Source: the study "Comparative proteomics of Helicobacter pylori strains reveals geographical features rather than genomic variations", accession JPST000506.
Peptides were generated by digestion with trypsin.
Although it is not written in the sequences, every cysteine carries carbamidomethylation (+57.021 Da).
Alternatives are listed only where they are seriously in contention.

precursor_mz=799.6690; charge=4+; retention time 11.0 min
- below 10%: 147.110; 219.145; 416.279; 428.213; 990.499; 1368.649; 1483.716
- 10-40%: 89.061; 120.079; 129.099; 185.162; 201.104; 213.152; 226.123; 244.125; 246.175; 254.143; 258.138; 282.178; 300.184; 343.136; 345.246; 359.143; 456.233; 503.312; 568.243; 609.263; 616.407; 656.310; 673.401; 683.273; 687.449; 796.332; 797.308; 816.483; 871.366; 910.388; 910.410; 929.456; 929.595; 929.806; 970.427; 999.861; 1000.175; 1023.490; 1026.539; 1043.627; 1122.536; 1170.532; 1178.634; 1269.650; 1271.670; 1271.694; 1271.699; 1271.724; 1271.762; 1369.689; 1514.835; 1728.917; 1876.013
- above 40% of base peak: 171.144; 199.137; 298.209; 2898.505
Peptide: VVVISVDEHDNIFVDDKPMNLEALSAVVK [0.99]
Mods: none | Chemical formula: C142H231N35O46S | Calculated mass: 3194.6533 Da | Error: -2.0 ppm | Matched intensity: 32%
Assigned peaks:
- F immonium, 120.079
- y(1), 147.110
- b(3), 298.209
- y(3), 345.246
- y(4), 416.279
- int. NLEA, 428.213
- y(5), 503.312
- y(6), 616.407
- int. PMNLEA, 656.310
- y(7), 687.449
- y(8), 816.483
- y(27)^3, 999.861
- y(10), 1043.627
- y(12), 1271.699
- y(14), 1514.835
- y(16), 1728.917
- y(17), 1876.013
- y(26), 2898.505